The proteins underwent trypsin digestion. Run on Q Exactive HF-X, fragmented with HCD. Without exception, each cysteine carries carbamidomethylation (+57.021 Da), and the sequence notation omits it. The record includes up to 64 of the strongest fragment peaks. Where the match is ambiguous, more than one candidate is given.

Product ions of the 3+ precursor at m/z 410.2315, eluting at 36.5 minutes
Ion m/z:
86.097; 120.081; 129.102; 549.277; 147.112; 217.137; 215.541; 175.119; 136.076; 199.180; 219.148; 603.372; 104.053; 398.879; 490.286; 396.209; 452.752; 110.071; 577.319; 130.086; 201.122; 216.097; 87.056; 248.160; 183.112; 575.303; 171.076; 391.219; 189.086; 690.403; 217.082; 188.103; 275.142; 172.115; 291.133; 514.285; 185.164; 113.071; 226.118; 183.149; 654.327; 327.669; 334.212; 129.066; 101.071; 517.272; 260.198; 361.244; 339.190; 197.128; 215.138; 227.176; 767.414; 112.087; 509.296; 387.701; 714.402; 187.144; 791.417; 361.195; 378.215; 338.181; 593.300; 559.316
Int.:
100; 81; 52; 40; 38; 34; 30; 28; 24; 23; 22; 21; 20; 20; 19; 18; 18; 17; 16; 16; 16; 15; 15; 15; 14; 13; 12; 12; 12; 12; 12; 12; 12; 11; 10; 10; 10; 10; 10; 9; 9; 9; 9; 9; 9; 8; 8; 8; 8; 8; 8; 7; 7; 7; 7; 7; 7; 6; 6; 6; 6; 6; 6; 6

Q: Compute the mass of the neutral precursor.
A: (m/z − 1.00728) × 3 = 1227.673 Da.

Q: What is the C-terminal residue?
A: The residue is arginine (R).

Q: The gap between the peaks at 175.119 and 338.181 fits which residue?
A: The distance between the peaks is 163.062, which fits the residue mass of tyrosine (Y), 163.063.

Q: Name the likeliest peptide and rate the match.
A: NPILNKPNYR
Confidence in the match: 99%

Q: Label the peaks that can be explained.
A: 175.119 -> y1, 338.181 -> y2, 549.277 -> y4, 275.142 -> y4^2, 339.190 -> y5^2, 791.417 -> y6, 396.209 -> y6^2, 452.752 -> y7^2, 509.296 -> y8^2, 387.701 -> y6-NH3^2, 87.056 -> a1, 86.097 -> immonium L/I, 112.087 -> immonium R-NH3, 136.076 -> immonium Y

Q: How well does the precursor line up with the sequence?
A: m/z calculated: 410.2314. Resulting error: +0.2 ppm.

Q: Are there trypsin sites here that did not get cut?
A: Count: 0.

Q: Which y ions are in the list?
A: y1, y2, y4, y5, y6, y7 and y8.

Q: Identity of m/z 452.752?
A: m/z: 452.752 | Ion: y7^2 | Description: the last 7 residues (LNKPNYR), charge 2+